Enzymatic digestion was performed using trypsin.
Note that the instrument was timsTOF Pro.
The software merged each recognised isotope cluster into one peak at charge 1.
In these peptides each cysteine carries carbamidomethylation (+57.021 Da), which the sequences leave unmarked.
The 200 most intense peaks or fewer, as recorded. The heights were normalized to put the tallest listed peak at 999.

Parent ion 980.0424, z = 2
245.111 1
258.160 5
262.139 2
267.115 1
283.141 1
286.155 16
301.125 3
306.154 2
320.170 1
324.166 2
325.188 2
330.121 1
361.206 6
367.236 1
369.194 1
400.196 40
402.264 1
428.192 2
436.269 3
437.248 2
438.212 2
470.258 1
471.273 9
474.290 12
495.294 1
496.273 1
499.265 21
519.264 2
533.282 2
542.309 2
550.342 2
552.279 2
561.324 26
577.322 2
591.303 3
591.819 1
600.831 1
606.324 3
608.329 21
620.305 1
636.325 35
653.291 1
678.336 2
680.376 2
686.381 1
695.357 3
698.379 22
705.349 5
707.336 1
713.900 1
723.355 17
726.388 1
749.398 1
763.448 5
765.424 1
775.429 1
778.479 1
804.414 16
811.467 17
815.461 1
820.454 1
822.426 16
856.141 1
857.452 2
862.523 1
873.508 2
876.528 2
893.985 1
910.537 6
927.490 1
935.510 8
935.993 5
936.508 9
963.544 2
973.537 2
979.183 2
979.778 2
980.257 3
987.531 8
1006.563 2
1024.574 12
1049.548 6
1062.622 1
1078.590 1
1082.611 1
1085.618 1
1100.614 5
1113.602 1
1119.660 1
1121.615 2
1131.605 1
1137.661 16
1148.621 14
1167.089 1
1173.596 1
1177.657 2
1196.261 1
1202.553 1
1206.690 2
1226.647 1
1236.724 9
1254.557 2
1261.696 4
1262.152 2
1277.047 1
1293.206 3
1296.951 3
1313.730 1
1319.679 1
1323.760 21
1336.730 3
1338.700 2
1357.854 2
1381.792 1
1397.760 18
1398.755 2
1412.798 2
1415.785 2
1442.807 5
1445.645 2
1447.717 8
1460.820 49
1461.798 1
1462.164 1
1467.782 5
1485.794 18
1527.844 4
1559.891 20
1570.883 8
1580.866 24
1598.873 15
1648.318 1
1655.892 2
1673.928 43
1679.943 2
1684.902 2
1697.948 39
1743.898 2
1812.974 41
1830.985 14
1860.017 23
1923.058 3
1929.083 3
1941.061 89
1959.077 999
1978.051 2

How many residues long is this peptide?
The peptide has 17 residues.

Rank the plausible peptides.
#1 VWNVHSVLNVLHSLVDK (prob. 99%)

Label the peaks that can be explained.
y2 = 262.139 | y3 = 361.206 | y4 = 474.290 | y5 = 561.324 | y6 = 698.379 | y7 = 811.467 | y8 = 910.537 | y9 = 1024.574 | y10 = 1137.661 | y11 = 1236.724 | y12 = 1323.760 | y13 = 1460.820 | y14 = 1559.891 | y15 = 1673.928 | y16 = 1860.017 | b2 = 286.155 | b3 = 400.196 | b4 = 499.265 | b5 = 636.325 | b6 = 723.355 | b7 = 822.426 | b8 = 935.510 | b9 = 1049.548 | b10 = 1148.621 | b11 = 1261.696 | b13 = 1485.794 | b14 = 1598.873 | b15 = 1697.948 | b16 = 1812.974 | y2-17 = 245.111 | y6-18 = 680.376 | y9-18 = 1006.563 | y10-18 = 1119.660 | y13-18 = 1442.807 | b6-18 = 705.349 | b7-18 = 804.414 | b13-18 = 1467.782 | b14-18 = 1580.866 | b15-18 = 1679.943 | a2 = 258.160 | a4 = 471.273 | a5 = 608.329 | a6 = 695.357 | a14 = 1570.883 | precursor = 1959.077 | int VHS-18 = 306.154 | int VHS = 324.166 | int HSVL = 437.248 | int NVHS = 438.212 | b8 iso1 = 936.508